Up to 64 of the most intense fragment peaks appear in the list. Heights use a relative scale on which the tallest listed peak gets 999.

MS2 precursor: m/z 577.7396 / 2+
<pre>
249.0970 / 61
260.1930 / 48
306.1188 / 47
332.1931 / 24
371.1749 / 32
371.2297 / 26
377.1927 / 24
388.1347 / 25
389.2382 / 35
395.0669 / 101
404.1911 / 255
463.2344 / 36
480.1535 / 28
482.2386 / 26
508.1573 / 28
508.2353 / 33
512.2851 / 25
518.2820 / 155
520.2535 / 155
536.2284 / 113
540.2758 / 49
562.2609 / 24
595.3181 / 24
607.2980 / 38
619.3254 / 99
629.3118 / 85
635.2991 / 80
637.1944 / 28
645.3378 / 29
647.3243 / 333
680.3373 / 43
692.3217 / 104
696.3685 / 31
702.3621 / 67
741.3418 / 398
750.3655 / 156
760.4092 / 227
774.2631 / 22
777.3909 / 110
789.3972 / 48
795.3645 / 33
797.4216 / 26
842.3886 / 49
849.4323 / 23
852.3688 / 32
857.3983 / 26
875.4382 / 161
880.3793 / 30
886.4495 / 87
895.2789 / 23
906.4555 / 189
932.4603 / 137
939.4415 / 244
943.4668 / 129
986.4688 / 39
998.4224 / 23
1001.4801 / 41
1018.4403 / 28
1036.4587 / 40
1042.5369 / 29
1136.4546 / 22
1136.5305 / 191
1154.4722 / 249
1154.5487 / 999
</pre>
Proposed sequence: C(cys)GDLEEELK
Conf.: fairly confident
PTMs: cysteinylation on C1 | Chemical formula: C45H75N11O20S2 | Precursor mass error: +1.3 ppm | Share of listed intensity explained: 27% | Cleavages seen: 7 of 8 | Observed mass: 1153.465 Da
Labelled peaks: y2 = 260.1930; y3-H2O = 371.2297; EEE internal = 388.1347; y3 = 389.2382; b3 = 395.0669; b4 = 508.1573; y4 = 518.2820; y5-H2O = 629.3118; b5 = 637.1944; y5 = 647.3243; y6 = 760.4092; y7 = 875.4382; b7 = 895.2789; y8 = 932.4603; prec = 1154.4722

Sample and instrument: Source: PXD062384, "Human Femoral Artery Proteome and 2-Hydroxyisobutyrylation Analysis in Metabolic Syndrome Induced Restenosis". Source species: Homo sapiens. Protease used: trypsin. MS instrument: timsTOF Pro. Multiply charged fragments may be listed at their singly charged m/z, since the data were charge-deconvoluted.